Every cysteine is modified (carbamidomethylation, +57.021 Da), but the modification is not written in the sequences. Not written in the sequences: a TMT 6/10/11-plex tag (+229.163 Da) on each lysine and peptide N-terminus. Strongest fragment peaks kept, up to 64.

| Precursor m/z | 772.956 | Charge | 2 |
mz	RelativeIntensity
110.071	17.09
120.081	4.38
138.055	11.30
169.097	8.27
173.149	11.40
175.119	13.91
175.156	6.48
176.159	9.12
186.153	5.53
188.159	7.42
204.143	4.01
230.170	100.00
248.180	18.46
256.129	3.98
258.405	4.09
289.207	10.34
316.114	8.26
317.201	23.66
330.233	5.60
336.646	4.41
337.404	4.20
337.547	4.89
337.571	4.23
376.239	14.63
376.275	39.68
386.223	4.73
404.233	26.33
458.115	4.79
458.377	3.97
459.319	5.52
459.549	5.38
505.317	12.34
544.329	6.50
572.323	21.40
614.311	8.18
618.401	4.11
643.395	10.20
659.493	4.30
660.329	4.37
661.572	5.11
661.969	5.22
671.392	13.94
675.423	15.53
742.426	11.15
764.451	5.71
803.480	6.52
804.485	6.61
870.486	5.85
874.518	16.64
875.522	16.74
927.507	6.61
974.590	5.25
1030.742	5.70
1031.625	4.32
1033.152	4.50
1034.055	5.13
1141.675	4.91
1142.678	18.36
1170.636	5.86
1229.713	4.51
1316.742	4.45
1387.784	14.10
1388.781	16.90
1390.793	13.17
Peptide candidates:
1. SSPAVAQGLEK (99%)
Modified residues: only the fixed ones; Chemical formula: C62[13C]8H119N15[15N]2O21; Theoretical neutral mass: 1543.8976 Da; Share of listed intensity explained: 55%; Cleavages seen: 9 of 10; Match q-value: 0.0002; From protein: Beta-galactosidase-1-like protein (Glb1l, Q8VC60); Protein's organism: Mus musculus; Measured neutral mass: 1543.897 Da; Order not fixed by the main ion series: P3-A4
Explained peaks: 230.170 tag ion, 256.129 int. SPA, 289.207 a1+, 317.201 b1+, 376.239 a2+, 376.275 y1+, 386.223 b2-H2O+, 404.233 b2+, 505.317 y2+, 544.329 a4+, 572.323 b4+, 618.401 y3+, 643.395 a5+, 671.392 b5+, 675.423 y4+, 742.426 b6+, 803.480 y5+, 804.485 y5+ M+1, 870.486 b7+, 874.518 y6+, 875.522 y6+ M+1, 927.507 b8+, 1141.675 y9+

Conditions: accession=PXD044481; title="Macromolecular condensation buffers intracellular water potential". The material is from Mus musculus. Recorded for this sample: material: primary lung fibroblasts; tmt channels: control, hypoosmotic, hyperosmotic, low temperature, high temperature (duplicates) mixed in one run. Enzyme used for proteolysis: trypsin. Fragmentation by HCD; spectra measured on Q Exactive.